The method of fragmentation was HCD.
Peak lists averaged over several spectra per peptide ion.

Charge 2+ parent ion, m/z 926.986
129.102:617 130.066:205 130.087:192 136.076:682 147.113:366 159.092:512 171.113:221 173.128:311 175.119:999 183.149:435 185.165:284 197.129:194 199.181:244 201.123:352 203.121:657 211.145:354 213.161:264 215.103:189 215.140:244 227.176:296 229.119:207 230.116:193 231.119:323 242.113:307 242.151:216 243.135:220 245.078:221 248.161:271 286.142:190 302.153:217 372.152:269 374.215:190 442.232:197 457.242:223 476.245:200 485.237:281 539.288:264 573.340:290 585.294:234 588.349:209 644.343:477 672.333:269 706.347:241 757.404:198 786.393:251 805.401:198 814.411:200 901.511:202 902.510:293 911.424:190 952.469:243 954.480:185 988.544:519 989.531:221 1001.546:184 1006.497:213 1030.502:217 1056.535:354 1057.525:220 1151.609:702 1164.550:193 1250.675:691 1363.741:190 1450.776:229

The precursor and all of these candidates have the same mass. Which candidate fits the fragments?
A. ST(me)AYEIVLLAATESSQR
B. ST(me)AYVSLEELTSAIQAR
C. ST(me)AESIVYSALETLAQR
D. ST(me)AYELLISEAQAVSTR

C
The b and y ion matches total 2 for A, 3 for B, 9 for C and 2 for D.

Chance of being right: 99%
Fragment assignments: [(175.119, "y1"), (1151.609, "y10"), (1250.675, "y11"), (136.076, "immonium Y"), (988.544, "y9"), (952.469, "b9"), (585.294, "b6-H2O"), (1450.776, "y13"), (989.531, "y9 iso1"), (588.349, "y5"), (901.511, "y8"), (374.215, "y3")]